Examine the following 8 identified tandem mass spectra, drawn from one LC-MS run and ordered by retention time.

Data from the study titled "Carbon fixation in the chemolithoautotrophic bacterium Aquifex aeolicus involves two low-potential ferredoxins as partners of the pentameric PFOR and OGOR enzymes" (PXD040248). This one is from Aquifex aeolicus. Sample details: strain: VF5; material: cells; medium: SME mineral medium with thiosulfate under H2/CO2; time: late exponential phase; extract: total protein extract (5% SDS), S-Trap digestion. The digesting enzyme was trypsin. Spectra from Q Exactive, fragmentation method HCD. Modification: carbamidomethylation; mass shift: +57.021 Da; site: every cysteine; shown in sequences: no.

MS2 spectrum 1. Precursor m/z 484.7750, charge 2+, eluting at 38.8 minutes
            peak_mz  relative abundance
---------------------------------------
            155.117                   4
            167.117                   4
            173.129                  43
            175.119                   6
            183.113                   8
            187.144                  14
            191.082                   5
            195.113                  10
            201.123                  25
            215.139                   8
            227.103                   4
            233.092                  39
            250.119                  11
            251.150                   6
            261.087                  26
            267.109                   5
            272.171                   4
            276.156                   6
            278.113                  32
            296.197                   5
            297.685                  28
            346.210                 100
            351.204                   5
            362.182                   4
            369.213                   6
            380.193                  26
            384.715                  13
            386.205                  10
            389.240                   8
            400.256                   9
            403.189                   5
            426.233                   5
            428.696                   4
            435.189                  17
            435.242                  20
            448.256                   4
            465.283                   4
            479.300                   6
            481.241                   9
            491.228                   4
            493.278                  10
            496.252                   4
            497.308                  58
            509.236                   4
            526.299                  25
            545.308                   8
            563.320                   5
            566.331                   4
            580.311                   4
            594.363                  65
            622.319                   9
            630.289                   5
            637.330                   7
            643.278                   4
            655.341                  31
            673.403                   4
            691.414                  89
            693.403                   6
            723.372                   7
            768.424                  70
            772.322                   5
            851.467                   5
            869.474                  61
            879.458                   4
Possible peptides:
- VTLEHIEK | 0.99
Protein's organism: Aquifex aeolicus
Stretches of unproven order: E7-K8
Marked peaks:
m/z 276.156: y2 +EK
m/z 389.240: y3 +I
m/z 526.299: y4 +H
m/z 655.341: y5 +E
m/z 768.424: y6 +L
m/z 384.715: y6(2+)
m/z 869.474: y7 +T
m/z 435.242: y7(2+)
m/z 201.123: b2 +VT
m/z 580.311: b5 +LEH
m/z 637.330: y5-H2O
m/z 851.467: y7-H2O
m/z 426.233: y7-H2O(2+)
m/z 183.113: b2-H2O
m/z 296.197: b3-H2O
m/z 173.129: a2
m/z 362.182: int. LEH-H2O
m/z 380.193: int. LEH
m/z 481.241: int. TLEH
m/z 493.278: int. LEHI
m/z 509.236: int. EHIE

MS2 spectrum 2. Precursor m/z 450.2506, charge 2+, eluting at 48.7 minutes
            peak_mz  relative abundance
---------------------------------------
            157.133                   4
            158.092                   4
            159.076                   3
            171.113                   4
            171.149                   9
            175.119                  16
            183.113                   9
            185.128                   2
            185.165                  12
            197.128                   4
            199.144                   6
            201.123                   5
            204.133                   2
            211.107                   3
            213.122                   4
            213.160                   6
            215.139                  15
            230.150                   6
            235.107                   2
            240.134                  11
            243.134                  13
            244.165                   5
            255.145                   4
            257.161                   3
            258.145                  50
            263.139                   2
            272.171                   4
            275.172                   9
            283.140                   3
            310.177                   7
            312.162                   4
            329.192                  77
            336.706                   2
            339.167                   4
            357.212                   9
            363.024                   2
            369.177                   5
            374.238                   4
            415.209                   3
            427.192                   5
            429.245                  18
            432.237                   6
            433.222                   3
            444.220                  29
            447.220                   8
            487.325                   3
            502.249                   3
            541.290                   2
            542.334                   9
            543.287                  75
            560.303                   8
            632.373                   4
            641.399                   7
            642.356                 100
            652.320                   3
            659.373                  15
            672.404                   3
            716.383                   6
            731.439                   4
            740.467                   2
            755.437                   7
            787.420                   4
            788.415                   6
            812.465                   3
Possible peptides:
- SGIVVDGPR | 0.99
Protein's organism: Aquifex aeolicus
Stretches of unproven order: none
Marked peaks:
m/z 175.119: y1 +R
m/z 272.171: y2 +P
m/z 329.192: y3 +G
m/z 444.220: y4 +D
m/z 543.287: y5 +V
m/z 642.356: y6 +V
m/z 755.437: y7 +I
m/z 812.465: y8 +G
m/z 258.145: b3 +SGI
m/z 357.212: b4 +V
m/z 158.092: y1-NH3
m/z 255.145: y2-NH3
m/z 312.162: y3-NH3
m/z 427.192: y4-NH3
m/z 263.139: y5-H2O(2+)
m/z 240.134: b3-H2O
m/z 230.150: a3
m/z 171.113: int. GI
m/z 171.149: int. VV-CO
m/z 185.165: int. IV-CO
m/z 199.144: int. VV
m/z 213.160: int. IV
m/z 369.177: int. VDGP

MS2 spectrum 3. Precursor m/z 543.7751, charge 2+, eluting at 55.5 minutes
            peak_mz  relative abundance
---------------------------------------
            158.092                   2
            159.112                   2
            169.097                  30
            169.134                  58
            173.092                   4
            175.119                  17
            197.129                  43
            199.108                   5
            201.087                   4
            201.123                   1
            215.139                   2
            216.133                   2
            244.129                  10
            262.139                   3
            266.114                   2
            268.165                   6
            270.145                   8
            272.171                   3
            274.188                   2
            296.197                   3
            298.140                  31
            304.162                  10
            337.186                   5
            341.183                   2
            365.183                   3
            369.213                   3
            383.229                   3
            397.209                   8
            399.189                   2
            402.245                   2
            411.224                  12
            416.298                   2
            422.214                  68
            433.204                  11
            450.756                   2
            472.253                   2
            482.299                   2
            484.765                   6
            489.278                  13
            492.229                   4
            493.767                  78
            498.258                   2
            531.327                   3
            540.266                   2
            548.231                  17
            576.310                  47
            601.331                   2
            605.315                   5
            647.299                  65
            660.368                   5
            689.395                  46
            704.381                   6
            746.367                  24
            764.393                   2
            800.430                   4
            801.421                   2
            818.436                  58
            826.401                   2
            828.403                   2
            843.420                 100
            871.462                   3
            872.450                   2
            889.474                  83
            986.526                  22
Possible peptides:
- SGVPVVDEER | 0.99
Protein's organism: Aquifex aeolicus
Stretches of unproven order: S1-V3
Marked peaks:
m/z 175.119: y1 +R
m/z 304.162: y2 +E
m/z 433.204: y3 +E
m/z 548.231: y4 +D
m/z 647.299: y5 +V
m/z 746.367: y6 +V
m/z 843.420: y7 +P
m/z 422.214: y7(2+)
m/z 244.129: b3 +SGV
m/z 341.183: b4 +P
m/z 158.092: y1-NH3
m/z 826.401: y7-NH3
m/z 216.133: a3
m/z 296.197: int. VPV
m/z 411.224: int. PVVD
m/z 540.266: int. PVVDE

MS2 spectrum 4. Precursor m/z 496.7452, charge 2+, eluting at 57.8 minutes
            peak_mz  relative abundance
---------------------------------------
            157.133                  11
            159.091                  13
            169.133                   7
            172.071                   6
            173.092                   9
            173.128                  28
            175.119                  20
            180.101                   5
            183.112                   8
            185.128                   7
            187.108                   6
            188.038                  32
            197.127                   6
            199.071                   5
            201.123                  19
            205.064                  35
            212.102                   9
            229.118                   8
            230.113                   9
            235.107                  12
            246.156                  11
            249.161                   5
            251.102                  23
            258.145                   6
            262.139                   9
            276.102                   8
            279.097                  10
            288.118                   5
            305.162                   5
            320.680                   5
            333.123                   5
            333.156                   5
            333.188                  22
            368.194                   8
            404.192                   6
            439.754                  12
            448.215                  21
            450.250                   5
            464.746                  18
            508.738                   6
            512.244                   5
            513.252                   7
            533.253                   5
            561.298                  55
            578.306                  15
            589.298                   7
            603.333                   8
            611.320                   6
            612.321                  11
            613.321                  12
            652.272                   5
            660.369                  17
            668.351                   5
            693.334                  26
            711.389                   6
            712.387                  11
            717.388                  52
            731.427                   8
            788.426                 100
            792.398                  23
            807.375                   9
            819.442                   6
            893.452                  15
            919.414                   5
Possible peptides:
- GM(ox)AGVLDSAR | 0.99
Stretches of unproven order: G1-M2
Marked peaks:
m/z 175.119: y1 +R
m/z 246.156: y2 +A
m/z 333.188: y3 +S
m/z 448.215: y4 +D
m/z 561.298: y5 +L
m/z 660.369: y6 +V
m/z 717.388: y7 +G
m/z 788.426: y8 +A
m/z 205.064: b2 +GM(ox)
m/z 276.102: b3 +A
m/z 333.123: b4 +G
m/z 212.102: b3-CH4SO
m/z 368.194: b5-CH4SO
m/z 464.746: parent-CH4SO(2+)

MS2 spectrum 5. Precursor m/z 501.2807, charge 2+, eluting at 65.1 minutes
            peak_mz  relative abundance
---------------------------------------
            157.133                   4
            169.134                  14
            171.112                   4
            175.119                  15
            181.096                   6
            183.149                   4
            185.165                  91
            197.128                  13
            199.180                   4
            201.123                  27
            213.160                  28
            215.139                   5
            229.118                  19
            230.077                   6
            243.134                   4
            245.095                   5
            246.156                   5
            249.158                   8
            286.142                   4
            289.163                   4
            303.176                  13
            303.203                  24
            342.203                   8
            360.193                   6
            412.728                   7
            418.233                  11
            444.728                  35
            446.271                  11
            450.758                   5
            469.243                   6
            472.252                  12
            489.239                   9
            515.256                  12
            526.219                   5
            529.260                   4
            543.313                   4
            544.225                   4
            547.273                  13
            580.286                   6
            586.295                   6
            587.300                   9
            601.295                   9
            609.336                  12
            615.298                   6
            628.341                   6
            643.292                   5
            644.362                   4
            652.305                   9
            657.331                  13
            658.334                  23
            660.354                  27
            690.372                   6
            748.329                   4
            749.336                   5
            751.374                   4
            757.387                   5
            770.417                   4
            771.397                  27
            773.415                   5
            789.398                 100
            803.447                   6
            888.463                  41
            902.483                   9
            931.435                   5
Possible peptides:
- IVELEDGVK | 0.99
Protein's organism: Aquifex aeolicus
Stretches of unproven order: G7-K9
Marked peaks:
m/z 303.203: y3 +GVK
m/z 418.233: y4 +D
m/z 547.273: y5 +E
m/z 660.354: y6 +L
m/z 789.398: y7 +E
m/z 888.463: y8 +V
m/z 213.160: b2 +IV
m/z 342.203: b3 +E
m/z 529.260: y5-H2O
m/z 771.397: y7-H2O
m/z 185.165: a2
m/z 201.123: int. VE-CO
m/z 215.139: int. EL-CO
m/z 229.118: int. VE
m/z 243.134: int. EL

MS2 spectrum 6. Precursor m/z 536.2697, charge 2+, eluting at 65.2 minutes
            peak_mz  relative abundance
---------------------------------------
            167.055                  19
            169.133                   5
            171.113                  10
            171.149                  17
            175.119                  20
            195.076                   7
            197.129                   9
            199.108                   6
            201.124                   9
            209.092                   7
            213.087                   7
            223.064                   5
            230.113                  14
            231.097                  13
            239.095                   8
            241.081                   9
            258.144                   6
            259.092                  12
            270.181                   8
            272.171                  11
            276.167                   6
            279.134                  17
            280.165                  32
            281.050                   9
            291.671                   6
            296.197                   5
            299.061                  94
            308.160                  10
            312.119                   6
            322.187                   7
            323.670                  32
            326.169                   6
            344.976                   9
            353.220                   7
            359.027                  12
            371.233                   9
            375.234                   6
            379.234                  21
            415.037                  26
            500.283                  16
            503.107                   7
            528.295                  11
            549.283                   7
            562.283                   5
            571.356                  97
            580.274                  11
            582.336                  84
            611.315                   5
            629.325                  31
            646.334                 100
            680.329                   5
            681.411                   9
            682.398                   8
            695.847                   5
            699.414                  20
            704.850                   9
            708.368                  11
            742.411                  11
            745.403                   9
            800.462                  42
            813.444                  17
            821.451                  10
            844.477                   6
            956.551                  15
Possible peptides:
- EEALEEVPR | 0.90
Protein's organism: Aquifex aeolicus
Stretches of unproven order: E6-V7
Marked peaks:
m/z 175.119: y1 +R
m/z 272.171: y2 +P
m/z 500.283: y4 +EV
m/z 629.325: y5 +E
m/z 742.411: y6 +L
m/z 813.444: y7 +A
m/z 259.092: b2 +EE
m/z 611.315: y5-H2O
m/z 241.081: b2-H2O
m/z 312.119: b3-H2O
m/z 231.097: a2

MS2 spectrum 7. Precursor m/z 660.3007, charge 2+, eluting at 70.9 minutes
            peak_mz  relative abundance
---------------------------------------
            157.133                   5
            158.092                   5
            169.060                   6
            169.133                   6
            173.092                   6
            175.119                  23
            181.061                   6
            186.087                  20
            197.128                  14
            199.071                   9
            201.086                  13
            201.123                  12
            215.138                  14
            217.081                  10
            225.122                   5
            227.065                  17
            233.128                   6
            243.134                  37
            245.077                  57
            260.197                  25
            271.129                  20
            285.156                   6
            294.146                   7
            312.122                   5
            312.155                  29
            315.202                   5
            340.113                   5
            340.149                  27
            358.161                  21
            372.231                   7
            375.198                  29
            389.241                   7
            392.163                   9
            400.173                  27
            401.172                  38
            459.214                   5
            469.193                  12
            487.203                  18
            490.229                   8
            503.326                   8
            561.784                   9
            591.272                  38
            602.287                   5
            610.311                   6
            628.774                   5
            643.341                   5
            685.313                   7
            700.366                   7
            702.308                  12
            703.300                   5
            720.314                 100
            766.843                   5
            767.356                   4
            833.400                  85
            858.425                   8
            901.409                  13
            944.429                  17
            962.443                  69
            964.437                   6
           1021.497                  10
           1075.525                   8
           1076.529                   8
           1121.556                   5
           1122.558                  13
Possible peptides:
- EDIEIETDAER | 0.99
Protein's organism: Aquifex aeolicus
Stretches of unproven order: E1-D2, A9-E10
Marked peaks:
m/z 175.119: y1 +R
m/z 375.198: y3 +AE
m/z 490.229: y4 +D
m/z 591.272: y5 +T
m/z 720.314: y6 +E
m/z 833.400: y7 +I
m/z 962.443: y8 +E
m/z 1075.525: y9 +I
m/z 245.077: b2 +ED
m/z 358.161: b3 +I
m/z 487.203: b4 +E
m/z 158.092: y1-NH3
m/z 702.308: y6-H2O
m/z 944.429: y8-H2O
m/z 227.065: b2-H2O
m/z 340.149: b3-H2O
m/z 469.193: b4-H2O
m/z 217.081: a2
m/z 173.092: int. AE-CO
m/z 201.086: int. AE
m/z 215.138: int. IE-CO
m/z 225.122: int. IE-H2O
m/z 243.134: int. IE
m/z 1076.529: y9+i

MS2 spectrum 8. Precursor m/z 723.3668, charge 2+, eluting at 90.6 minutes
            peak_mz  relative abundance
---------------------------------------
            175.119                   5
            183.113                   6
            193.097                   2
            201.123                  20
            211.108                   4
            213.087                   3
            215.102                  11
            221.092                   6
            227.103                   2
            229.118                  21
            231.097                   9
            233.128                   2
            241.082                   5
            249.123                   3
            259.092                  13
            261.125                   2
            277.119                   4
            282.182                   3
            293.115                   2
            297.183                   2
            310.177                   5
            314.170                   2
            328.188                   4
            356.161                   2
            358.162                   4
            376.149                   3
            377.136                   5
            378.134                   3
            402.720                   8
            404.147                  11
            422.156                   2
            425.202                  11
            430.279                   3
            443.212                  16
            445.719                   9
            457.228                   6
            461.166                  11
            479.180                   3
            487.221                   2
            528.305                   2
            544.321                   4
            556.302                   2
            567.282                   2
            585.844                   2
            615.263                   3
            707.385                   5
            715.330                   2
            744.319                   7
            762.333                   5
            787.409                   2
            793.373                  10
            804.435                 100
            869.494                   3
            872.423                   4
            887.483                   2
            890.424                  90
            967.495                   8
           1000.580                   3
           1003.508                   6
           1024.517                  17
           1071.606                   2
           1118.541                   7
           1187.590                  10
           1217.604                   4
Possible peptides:
- EVVDIPPEYQEK | 0.90
Protein's organism: Aquifex aeolicus
Stretches of unproven order: E1-V2, P7-E8, Y9-K12
Marked peaks:
m/z 567.282: y4
m/z 793.373: y6 +PE
m/z 890.424: y7 +P
m/z 445.719: y7(2+)
m/z 1003.508: y8 +I
m/z 1118.541: y9 +D
m/z 1217.604: y10 +V
m/z 229.118: b2 +EV
m/z 328.188: b3 +V
m/z 443.212: b4 +D
m/z 556.302: b5 +I
m/z 872.423: y7-H2O
m/z 211.108: b2-H2O
m/z 310.177: b3-H2O
m/z 425.202: b4-H2O
m/z 1024.517: b9-H2O
m/z 201.123: a2
m/z 528.305: a5
m/z 215.102: int. VD
m/z 227.103: int. PE
m/z 293.115: int. EY
m/z 314.170: int. VVD
m/z 487.221: int. PPEY
m/z 744.319: int. PPEYQE